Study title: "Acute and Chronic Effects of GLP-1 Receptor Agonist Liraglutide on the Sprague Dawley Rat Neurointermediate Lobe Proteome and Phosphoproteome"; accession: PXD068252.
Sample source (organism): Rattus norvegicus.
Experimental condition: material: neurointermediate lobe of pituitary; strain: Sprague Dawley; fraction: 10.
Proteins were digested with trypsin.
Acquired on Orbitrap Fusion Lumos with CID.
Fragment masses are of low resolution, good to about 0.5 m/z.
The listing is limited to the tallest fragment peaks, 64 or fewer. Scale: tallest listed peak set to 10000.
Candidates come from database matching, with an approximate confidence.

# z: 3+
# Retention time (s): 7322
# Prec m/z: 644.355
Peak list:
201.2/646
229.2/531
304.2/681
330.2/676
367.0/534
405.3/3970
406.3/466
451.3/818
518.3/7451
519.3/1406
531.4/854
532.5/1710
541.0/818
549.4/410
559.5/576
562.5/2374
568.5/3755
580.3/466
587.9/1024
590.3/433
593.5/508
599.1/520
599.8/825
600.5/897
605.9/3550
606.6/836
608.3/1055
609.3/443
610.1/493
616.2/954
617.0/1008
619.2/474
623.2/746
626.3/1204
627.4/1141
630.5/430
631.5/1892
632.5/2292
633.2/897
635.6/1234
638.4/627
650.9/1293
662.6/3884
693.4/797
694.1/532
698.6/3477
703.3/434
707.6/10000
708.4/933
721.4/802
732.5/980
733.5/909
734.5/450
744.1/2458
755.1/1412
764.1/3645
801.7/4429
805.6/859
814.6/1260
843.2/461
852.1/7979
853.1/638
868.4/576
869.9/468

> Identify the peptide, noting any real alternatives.
- DLTDYLM[Oxidation]K[TMTpro]ILTER	confident

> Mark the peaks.
201.2 (a2), 229.2 (b2), 304.2 (y2), 330.2 (b3), 405.3 (y3), 406.3 (y3 13C), 518.3 (y4), 519.3 (y4 13C), 532.5 (y6²⁺), 568.5 (y11³⁺), 590.3 (b5-H2O), 605.9 (y7²⁺), 608.3 (b5), 609.3 (b5 13C), 631.5 (y5), 650.9 (b8²⁺), 662.6 (y8²⁺), 698.6 (b9-H2O²⁺), 707.6 (b9²⁺), 721.4 (b6), 744.1 (y9²⁺), 755.1 (b10-H2O²⁺), 764.1 (b10²⁺), 801.7 (y10²⁺), 805.6 (b11-H2O²⁺), 814.6 (b11²⁺), 852.1 (y11²⁺), 868.4 (b7)

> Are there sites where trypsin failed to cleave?
n = 1; after K8.